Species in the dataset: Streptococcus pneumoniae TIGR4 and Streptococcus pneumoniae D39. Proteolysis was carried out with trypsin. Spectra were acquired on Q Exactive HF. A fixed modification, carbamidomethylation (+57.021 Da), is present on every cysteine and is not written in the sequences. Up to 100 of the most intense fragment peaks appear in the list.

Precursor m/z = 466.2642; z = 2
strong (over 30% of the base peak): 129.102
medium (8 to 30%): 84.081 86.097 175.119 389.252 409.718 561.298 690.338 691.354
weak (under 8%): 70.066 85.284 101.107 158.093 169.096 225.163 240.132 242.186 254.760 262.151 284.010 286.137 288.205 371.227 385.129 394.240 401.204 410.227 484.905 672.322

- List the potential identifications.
  LKEGDTLR, probability 99%

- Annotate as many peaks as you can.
  y1 = 175.119, y2 = 288.205, y3 = 389.252, y5 = 561.298, y6 = 690.338, y7²⁺ = 409.718, b2 = 242.186, b3 = 371.227, y1-NH3 = 158.093, y6-H2O = 672.322, y7-NH3²⁺ = 401.204, b2-NH3 = 225.163, imm K-NH3 = 84.081, imm L/I = 86.097, imm K = 101.107

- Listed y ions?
  y1, y2, y3, y5, y6 and y7.

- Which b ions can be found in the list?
  b2 and b3.